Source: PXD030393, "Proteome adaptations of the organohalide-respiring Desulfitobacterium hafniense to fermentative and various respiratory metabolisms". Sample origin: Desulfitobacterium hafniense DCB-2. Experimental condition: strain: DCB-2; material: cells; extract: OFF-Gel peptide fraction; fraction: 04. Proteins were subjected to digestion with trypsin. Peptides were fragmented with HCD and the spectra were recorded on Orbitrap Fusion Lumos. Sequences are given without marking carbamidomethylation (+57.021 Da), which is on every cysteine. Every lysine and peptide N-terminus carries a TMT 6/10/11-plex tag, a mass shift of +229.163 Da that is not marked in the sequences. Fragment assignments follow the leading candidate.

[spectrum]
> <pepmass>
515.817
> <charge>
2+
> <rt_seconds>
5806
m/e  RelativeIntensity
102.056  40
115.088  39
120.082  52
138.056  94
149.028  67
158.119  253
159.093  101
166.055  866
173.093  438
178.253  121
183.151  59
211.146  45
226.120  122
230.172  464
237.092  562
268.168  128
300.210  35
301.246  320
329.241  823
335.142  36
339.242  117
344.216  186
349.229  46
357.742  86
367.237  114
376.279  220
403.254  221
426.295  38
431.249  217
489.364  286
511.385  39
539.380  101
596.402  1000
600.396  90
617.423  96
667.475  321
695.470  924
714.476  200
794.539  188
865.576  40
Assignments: 596.402 b4, 695.470 b5, 166.055 y1, 329.241 b1, 237.092 y2, 230.172 tag ion, 173.093 y2-CH4SO, 667.475 a5, 301.246 a1, 794.539 b6, 268.168 int(PLG), 367.237 int(PLGV), 539.380 b3, 183.151 int(PL-CO), 211.146 int(PL), 865.576 b7, 102.056 y1-CH4SO, 511.385 a3, 426.295 b2
Candidate sequences:
1. VPLGVVAM[Oxidation] [99%]
Mods: oxidation on M8
Monoisotopic mass: 1029.6095 Da
Matched intensity: 71%
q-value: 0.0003
Neutral mass: 1029.619 Da
Cleavage: one end was not made by the enzyme
Order taken from the database: none